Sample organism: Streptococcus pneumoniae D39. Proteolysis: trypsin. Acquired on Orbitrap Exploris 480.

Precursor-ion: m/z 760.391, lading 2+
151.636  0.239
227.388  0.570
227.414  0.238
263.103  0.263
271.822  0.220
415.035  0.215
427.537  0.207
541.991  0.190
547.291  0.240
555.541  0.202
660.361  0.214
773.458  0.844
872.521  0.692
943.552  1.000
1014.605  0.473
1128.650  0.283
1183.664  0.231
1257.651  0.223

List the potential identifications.
FDENAAVIIREDK 99%

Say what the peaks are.
* 263.103 = b(2)
* 547.291 = y(4)
* 660.361 = y(5)
* 773.458 = y(6)
* 872.521 = y(7)
* 943.552 = y(8)
* 1014.605 = y(9)
* 1128.650 = y(10)

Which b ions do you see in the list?
b2.

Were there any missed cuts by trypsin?
It contains 1, located after R10.

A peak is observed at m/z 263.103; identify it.
Ion: b(2). m/z: 263.103. Corresponds to the first 2 residues (FD), charge 1+.

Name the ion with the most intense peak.
mz=943.552; ion=y(8); description=the last 8 residues (AVIIREDK), charge 1+